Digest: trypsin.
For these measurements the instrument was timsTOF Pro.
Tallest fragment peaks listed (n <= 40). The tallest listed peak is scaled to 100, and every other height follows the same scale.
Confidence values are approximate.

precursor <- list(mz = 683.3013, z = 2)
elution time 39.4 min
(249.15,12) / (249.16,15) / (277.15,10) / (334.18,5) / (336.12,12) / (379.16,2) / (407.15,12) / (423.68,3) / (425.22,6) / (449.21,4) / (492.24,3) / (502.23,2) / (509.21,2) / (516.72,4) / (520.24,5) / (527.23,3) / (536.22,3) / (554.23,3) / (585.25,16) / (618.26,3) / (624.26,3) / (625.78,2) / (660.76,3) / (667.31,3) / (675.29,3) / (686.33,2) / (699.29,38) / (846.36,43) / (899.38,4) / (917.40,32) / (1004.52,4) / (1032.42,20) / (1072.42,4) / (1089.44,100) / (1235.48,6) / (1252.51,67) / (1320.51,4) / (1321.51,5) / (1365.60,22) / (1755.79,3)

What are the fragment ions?
425.22 y_3, 585.25 y_4, 699.29 y_5, 846.36 y_6, 423.68 y_6 2+, 917.40 y_7, 1032.42 y_8, 516.72 y_8 2+, 1089.44 y_9, 1252.51 y_10, 277.15 b_2, 334.18 b_3, 449.21 b_4, 520.24 b_5, 667.31 b_6, 899.38 y_7-H2O, 1072.42 y_9-NH3, 536.22 y_9-H2O 2+, 1235.48 y_10-NH3, 502.23 b_5-H2O, 249.16 a_2, 336.12 internal YGD, 407.15 internal YGDA

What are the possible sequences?
IYGDAFNC(cam)SYR - 99%

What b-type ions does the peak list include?
b2, b3, b4, b5 and b6.

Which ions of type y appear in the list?
y3, y4, y5, y6, y7, y8, y9 and y10.

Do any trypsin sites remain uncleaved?
None.

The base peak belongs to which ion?
That peak, m/z 1089.44, is y_9: the last 9 residues (GDAFNCSYR), charge 1+.